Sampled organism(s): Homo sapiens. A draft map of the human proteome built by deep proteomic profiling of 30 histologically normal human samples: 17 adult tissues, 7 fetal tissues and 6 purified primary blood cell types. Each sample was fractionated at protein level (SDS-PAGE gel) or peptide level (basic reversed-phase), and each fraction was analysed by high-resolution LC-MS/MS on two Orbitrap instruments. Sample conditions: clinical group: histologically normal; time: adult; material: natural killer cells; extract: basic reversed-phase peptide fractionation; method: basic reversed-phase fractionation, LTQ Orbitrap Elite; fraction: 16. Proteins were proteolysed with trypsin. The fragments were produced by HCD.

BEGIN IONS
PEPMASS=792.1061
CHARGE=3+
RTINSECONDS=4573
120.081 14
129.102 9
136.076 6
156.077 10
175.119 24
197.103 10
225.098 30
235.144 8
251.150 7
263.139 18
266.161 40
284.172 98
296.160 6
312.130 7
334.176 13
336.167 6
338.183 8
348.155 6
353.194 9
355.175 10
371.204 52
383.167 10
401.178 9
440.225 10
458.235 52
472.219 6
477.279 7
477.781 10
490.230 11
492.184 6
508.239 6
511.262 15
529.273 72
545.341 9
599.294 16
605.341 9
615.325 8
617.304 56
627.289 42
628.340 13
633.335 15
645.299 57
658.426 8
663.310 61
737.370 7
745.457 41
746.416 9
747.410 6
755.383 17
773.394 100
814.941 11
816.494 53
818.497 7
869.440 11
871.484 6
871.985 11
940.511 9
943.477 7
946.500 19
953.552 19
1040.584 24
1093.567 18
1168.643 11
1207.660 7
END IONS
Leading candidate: [-17.0265]-QLALSHLAEFLQSHASLSGILR
Confidence in the match: 0.99
Modifications: cyclisation to pyroglutamate on the N-terminus | Calculated mass: 2373.2805 Da | Error: +6.7 ppm | Protein: Nesprin-1 (SYNE1, Q8NF91) | Organism: Homo sapiens | Measured neutral mass: 2373.296 Da
Peak assignments: 120.081 is immonium F, 175.119 is y1, 296.160 is b3, 338.183 is internal LSH, 348.155 is internal AEF, 383.167 is internal SHAS, 477.279 is y9^2, 545.341 is y5, 605.341 is a6, 615.325 is b6-18, 633.335 is b6, 658.426 is y6, 745.457 is y7, 746.416 is b7, 814.941 is y15^2, 816.494 is y8, 871.484 is y16^2, 871.985 is y16^2 isotope, 946.500 is b9, 953.552 is y9, 1040.584 is y10, 1093.567 is b10, 1168.643 is y11